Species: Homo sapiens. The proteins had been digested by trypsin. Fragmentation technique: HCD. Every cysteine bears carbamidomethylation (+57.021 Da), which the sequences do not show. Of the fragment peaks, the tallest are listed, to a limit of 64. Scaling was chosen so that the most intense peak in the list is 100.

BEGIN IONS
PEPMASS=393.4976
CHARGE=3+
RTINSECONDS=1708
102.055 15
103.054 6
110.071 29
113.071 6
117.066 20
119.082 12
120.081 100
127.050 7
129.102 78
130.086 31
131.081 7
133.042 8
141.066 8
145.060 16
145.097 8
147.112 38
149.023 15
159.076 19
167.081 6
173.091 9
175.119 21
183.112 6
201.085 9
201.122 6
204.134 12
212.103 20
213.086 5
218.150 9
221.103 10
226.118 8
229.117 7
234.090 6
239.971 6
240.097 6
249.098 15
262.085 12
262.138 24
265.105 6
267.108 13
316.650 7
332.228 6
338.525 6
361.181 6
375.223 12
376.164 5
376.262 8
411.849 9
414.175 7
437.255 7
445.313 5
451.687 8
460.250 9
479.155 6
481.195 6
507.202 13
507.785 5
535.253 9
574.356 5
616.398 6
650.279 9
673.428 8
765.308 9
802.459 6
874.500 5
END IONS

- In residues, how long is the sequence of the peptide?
  Residue count: 9.

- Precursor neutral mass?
  1177.471 Da, obtained as 3 × (m/z − 1.00728).

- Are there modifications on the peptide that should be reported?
  Yes, as follows: deamidation on N4.

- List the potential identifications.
  FEHN[+0.9840]DCLDK
Confidence: 99%

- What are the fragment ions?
  147.11  y1
262.14  y2
375.22  y3
535.25  y4
650.28  y5
765.31  y6
451.69  y7^2
414.18  b3
265.11  b4^2
129.10  y1-18
130.09  y1-17
507.20  y8-18^2
102.06  imm(E)
110.07  imm(H)
120.08  imm(F)
133.04  imm(C(cam))

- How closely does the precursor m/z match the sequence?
  Theory gives m/z 393.4976; the error is then 0.0 ppm.

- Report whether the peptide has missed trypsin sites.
  None were missed.

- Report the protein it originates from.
  GLIPR1-like protein 1 (GLIPR1L1, Q6UWM5), residues 77 to 85.

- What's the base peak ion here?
  The peak at m/z 120.081 comes from imm(F), that is, the immonium ion of phenylalanine.